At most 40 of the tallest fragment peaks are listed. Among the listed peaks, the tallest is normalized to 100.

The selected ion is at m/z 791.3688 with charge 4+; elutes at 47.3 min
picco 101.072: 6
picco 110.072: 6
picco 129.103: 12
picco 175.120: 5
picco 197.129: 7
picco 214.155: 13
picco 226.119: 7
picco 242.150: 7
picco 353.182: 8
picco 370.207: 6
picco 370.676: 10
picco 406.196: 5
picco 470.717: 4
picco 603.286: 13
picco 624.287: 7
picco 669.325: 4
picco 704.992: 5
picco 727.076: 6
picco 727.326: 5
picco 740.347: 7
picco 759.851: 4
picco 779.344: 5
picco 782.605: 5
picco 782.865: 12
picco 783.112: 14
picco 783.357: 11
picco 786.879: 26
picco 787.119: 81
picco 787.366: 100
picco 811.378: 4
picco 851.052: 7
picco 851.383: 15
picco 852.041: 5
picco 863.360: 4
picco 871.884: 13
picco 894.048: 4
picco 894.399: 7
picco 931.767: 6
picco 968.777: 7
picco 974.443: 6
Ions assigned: 175.12 is y1+ +R, 603.29 is y6+, 740.35 is y7+ +H, 370.68 is y7++, 811.38 is y8+ +A, 406.20 is y8++, 470.72 is y9++ +E, 779.34 is y14++, 871.88 is y16++ +GQ, 624.29 is y17+++ +K, 704.99 is y19+++ +LE, 851.05 is y23+++, 894.05 is y24+++ +E, 931.77 is y25+++ +L, 974.44 is y26+++ +Q, 242.15 is b2+ +QL, 370.21 is b3+ +Q, 863.36 is y16-NH3++, 353.18 is b3-NH3+, 101.07 is a1+, 214.16 is a2+, 786.88 is precursor-H2O++++, 787.12 is precursor-NH3++++, 110.07 is Imm-H, 787.37 is precursor-NH3++++ M+1, 851.38 is y23+++ M+1
Leading candidate: QLQLEHDADLEKGQMEKNDEAHGNGAER (90%)
Elemental formula: C128H204N42O50S
Monoisotopic mass: 3161.4432 Da
Mass error: +0.9 ppm
Matched intensity: 78%
Cleavages seen: 13 of 27
Observed mass: 3161.446 Da

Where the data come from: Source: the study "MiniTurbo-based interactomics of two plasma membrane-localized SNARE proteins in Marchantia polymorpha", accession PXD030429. Species sampled: Marchantia polymorpha. Streptavidin or Myc-Trap pulldown, on-bead trypsin digestion, stage-tip desalting; nanoLC C18 (EASY-nLC) coupled to Q Exactive (Plus), DDA Top10/Top15 HCD. Protein cleavage by trypsin. Data were collected with HCD fragmentation on Q Exactive.